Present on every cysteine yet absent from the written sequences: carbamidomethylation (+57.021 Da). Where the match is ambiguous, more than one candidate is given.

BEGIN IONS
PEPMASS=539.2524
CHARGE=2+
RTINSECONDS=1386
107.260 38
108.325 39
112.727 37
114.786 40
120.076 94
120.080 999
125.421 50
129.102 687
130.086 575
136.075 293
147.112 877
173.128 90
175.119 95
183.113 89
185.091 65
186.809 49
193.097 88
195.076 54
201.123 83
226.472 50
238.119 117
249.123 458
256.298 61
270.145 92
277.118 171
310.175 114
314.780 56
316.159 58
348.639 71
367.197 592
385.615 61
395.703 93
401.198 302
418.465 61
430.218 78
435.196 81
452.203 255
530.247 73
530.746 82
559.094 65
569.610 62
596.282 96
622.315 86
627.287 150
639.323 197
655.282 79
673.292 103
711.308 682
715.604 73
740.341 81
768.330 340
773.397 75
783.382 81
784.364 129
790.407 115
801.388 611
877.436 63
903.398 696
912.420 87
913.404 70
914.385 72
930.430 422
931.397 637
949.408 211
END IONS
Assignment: FEYRN(deam)GYK (almost certain)
Monoisotopic mass: 1076.4927 Da; Error: -2.3 ppm; Bonds covered: 6 of 7; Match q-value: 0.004; Source protein: Alginate export domain-containing protein (Fjoh_4630, A5FAZ5); Residues: 33-40; Taxon: Flavobacterium johnsoniae; Observed mass: 1076.490 Da; Residues the ladder does not order: Y3-R4
Fragment assignments: F immonium 120.080, y1-H2O 129.102, y1-NH3 130.086, Y immonium 136.075, y1 147.112, a2 249.123, b2 277.118, y2 310.175, y3 367.197, y6²⁺ 401.198, internal YRN(deam) 435.196, precursor-H2O²⁺ 530.247, precursor-H2O²⁺ iso1 530.746, b4 596.282, b5 711.308, b6 768.330, y6-NH3 784.364, y6 801.388, a7 903.398, y7-H2O 912.420, y7-NH3 913.404, y7 930.430, b7 931.397

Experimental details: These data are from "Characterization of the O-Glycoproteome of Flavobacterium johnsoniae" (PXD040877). The sample was prepared from Flavobacterium johnsoniae UW101. The sample: strain: UW101; extract: SDS-PAGE gel bands, trypsin digest. Enzymatic digestion was performed using trypsin. The data come from Orbitrap Fusion Lumos.